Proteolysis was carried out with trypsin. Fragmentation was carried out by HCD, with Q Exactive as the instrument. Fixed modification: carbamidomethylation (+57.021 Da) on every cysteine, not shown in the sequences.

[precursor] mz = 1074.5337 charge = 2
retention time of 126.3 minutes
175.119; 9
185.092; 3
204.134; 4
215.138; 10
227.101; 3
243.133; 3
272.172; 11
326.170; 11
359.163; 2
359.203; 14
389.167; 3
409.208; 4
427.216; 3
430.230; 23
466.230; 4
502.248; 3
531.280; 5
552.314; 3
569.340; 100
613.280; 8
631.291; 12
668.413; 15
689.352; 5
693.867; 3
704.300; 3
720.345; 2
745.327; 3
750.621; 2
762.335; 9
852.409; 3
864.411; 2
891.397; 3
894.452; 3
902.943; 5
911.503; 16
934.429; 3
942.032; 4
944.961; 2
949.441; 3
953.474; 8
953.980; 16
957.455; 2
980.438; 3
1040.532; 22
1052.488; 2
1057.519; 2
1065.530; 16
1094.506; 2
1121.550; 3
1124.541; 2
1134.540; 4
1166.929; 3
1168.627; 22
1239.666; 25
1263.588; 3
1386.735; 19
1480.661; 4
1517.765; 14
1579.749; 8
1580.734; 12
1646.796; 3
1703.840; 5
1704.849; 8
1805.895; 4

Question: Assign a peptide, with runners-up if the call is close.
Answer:
1) EITTGEMFAKDNEIPISPR: 99%

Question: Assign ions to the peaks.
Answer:
175.119	y1
272.172	y2
359.203	y3
569.340	y5
1040.532	y9
1168.627	y10
1239.666	y11
1386.735	y12
693.867	y12++
1517.765	y13
1646.796	y14
1703.840	y15
902.943	y16++
953.474	y17++
243.133	b2
502.248	b5
631.291	b6
762.335	b7
980.438	b9
1579.749	b14
552.314	y5-NH3
944.961	y17-NH3++
326.170	b3-H2O
427.216	b4-H2O
613.280	b6-H2O
891.397	b8-H2O
215.138	a2
1065.530	precursor-H2O++
185.092	SP internal
389.167	TTGE internal
953.980	y17++ iso1
1704.849	y15 iso1

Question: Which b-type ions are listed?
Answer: b2, b5, b6, b7, b9 and b14.

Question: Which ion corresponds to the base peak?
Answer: Assignment for m/z 569.340: y5, i.e. the last 5 residues (PISPR), charge 1+.

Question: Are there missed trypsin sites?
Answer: 1 (after K10).

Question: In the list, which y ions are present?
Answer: y1, y2, y3, y5, y9, y10, y11, y12, y13, y14, y15, y16 and y17.